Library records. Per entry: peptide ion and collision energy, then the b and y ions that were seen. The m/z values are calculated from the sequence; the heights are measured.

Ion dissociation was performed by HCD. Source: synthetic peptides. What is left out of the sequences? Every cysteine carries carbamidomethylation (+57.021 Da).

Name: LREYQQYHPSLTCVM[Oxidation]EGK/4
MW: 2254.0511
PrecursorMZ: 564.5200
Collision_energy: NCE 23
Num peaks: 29
147.113 5 y1
204.134 9 y2
290.144 6 y5++
333.177 8 y3
345.682 8 b5++
370.159 22 y6++
409.711 3 b6++
420.683 17 y7++
434.879 4 b10+++
480.212 63 y4
491.243 10 b7++
506.256 12 b12+++
559.773 30 b8++
562.298 9 b4
565.261 2 y14+++
579.281 72 y5
641.634 5 b15+++
651.815 25 b10++
684.649 2 b16+++
690.357 4 b5
708.357 100 b11++
719.329 6 y12++
739.311 56 y6
758.881 54 b12++
783.358 8 y13++
838.896 47 b13++
840.359 7 y7
888.430 12 b14++
1118.538 5 b8

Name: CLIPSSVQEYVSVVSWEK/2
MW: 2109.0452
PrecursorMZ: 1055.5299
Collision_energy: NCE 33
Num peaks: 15
147.113 3 y1
274.122 100 b2
276.155 4 y2
387.206 32 b3
462.235 6 y3
549.267 15 y4
648.335 9 y5
747.404 2 y6
834.436 17 y7
862.430 7 y15++
933.504 7 y8
1096.567 8 y9
1225.610 6 y10
1353.668 4 y11
1723.854 2 y15

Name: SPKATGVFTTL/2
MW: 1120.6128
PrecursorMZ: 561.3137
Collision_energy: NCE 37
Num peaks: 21
132.102 23 y1
185.092 35 b2
233.150 74 y2
243.140 1 b5++
271.650 1 b6++
313.187 14 b3
321.184 2 b7++
334.197 4 y3
384.224 17 b4
394.719 3 b8++
445.243 7 b9++
469.271 3 y9++
481.266 1 y4
485.272 12 b5
542.293 25 b6
637.356 1 y6
641.362 100 b7
788.430 28 b8
809.440 1 y8
889.478 7 b9
990.525 2 b10

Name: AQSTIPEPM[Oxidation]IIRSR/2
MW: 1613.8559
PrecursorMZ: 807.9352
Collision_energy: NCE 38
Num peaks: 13
175.119 24 y1
200.103 100 b2
262.151 19 y2
287.135 20 b3
388.183 16 b4
418.252 4 y3
444.758 17 y7++
501.267 6 b5
531.336 3 y4
557.805 10 y9++
664.871 3 y11++
888.508 6 y7
1114.604 13 y9

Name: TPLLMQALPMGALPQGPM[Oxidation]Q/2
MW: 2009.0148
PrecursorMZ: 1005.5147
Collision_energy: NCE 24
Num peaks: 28
147.076 2 y1
294.112 1 y2
312.192 1 b3
391.165 14 y3
425.276 2 b4
448.186 22 y4
556.316 2 b5
576.245 2 y5
673.297 100 y6
684.375 3 b6
755.412 10 b7
786.381 10 y7
857.419 1 y8
868.496 37 b8
914.440 3 y9
965.549 1 b9
1045.480 1 y10
1096.589 3 b10
1142.533 25 y11
1153.611 1 b11
1224.648 9 b12
1255.617 2 y12
1326.654 1 y13
1337.732 30 b13
1454.713 1 y14
1562.843 4 b15
1585.754 2 y15
1619.865 3 b16

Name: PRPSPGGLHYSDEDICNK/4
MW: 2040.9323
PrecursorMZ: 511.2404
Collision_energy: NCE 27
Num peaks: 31
147.113 7 y1
219.627 6 b4++
254.161 17 b2
261.156 11 y2
267.639 7 y4++
296.664 5 b6++
354.854 2 b10+++
383.865 3 b11+++
421.186 75 y3
438.246 21 b4
450.246 15 b9++
465.221 5 b13+++
503.564 6 b14+++
531.778 9 b10++
534.270 34 y4
535.572 10 y14+++
541.258 3 b15+++
575.294 7 b11++
632.807 54 b12++
640.764 3 y10++
649.297 31 y5
697.328 38 b13++
725.817 7 y12++
754.328 14 y13++
754.842 100 b14++
762.426 4 b8
778.340 4 y6
802.854 9 y14++
811.384 8 b15++
893.367 4 y7
980.399 8 y8

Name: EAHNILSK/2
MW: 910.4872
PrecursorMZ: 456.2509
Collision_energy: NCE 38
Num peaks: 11
147.113 100 y1
234.145 27 y2
283.140 4 b5++
338.146 9 b3
347.229 11 y3
356.211 13 y6++
452.189 18 b4
460.313 4 y4
565.273 16 b5
574.356 8 y5
782.452 4 y7

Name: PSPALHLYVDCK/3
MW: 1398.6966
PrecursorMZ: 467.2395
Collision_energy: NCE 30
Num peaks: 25
147.113 13 y1
185.092 47 b2
302.166 22 b6++
307.143 100 y2
353.182 9 b4
358.708 7 b7++
399.197 1 y6++
422.170 20 y3
440.240 2 b8++
466.266 13 b5
467.726 18 y7++
489.774 1 b9++
521.239 20 y4
524.268 10 y8++
547.287 4 b10++
559.787 12 y9++
603.325 10 b6
608.313 64 y10++
651.829 34 y11++
684.302 45 y5
716.409 2 b7
797.386 33 y6
934.445 27 y7
1047.529 8 y8
1118.566 5 y9

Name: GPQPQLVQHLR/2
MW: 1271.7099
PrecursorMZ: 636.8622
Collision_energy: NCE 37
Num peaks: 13
155.081 16 b2
175.119 12 y1
283.140 7 b3
288.203 4 y2
380.193 1 b4
425.262 8 y3
495.796 9 y8++
553.320 10 y4
652.389 16 y5
765.473 20 y6
893.532 13 y7
990.584 100 y8
1118.643 8 y9